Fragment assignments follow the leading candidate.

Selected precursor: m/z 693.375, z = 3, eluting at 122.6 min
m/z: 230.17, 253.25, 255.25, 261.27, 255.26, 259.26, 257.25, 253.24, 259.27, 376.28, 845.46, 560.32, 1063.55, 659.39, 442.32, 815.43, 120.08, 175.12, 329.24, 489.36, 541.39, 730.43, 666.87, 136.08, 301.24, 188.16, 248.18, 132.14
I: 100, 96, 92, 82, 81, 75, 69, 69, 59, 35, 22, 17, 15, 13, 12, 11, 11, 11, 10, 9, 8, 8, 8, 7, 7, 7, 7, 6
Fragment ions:
175.12	y1 +R
815.43	y8
1063.55	y10 +TF
560.32	b4
659.39	b5 +V
730.43	b6 +A
845.46	b7 +D
120.08	imm F
230.17	cleaved tag
Potential peptides:
- [+229.1629]-AASTVADAVTFSSGPAIQR (fairly confident)
Molecular formula: C87[13C]4H149N24[15N]O30
Backbone bonds with an ion: 7 of 18
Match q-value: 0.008
Protein: SEL1 protein (MGAL_10B075634, A0A8B6CM89)
Residues: 837-855
Precursor neutral mass: 2077.103 Da

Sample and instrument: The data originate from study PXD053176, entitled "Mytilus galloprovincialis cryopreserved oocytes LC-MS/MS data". Sample species: Mytilus galloprovincialis. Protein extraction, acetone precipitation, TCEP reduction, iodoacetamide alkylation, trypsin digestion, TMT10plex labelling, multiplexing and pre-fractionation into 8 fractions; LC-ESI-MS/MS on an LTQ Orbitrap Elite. Experimental condition: material: oocytes; multiplexed conditions: seawater control, DMSO 1.5 M, ethylene glycol 1.5 M, each cryoprotectant with flash freezing or monitored slow freezing; fraction: 5. The digesting enzyme was trypsin. Note that the instrument was LTQ Orbitrap Elite.